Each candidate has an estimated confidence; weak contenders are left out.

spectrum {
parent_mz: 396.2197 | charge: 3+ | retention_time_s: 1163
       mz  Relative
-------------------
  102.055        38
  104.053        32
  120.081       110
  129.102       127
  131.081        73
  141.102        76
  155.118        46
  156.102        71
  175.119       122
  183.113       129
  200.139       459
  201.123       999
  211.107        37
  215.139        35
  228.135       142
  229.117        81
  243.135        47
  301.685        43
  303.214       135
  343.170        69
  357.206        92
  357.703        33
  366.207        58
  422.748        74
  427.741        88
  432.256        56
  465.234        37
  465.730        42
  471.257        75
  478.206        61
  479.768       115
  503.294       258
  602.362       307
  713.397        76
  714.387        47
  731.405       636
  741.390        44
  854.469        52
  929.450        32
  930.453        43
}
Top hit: DINIEVAEKR (confident)
Modifications: none
Calculated mass: 1185.6354 Da
Explained intensity: 74%
Cleavages seen: 8 of 9
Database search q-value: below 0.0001
Protein's organism: Akkermansia muciniphila
Measured neutral mass: 1185.637 Da
Explained peaks:
| m/z | ion |
|---|---|
| 102.055 | immonium E |
| 175.119 | y1 |
| 200.139 | internal-IN-CO |
| 201.123 | a2 |
| 211.107 | b2-H2O |
| 215.139 | internal-IE-CO |
| 228.135 | internal-IN |
| 229.117 | b2 |
| 243.135 | internal-IE |
| 301.685 | y5++ |
| 303.214 | y2 |
| 366.207 | y6++ |
| 422.748 | y7++ |
| 432.256 | y3 |
| 471.257 | y8-NH3++ |
| 479.768 | y8++ |
| 503.294 | y4 |
| 602.362 | y5 |
| 713.397 | y6-H2O |
| 731.405 | y6 |

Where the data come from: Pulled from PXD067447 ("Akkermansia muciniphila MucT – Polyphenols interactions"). The sample material stems from Akkermansia muciniphila ATCC BAA-835. Digested with trypsin. Data were collected with HCD fragmentation on Orbitrap Exploris 480.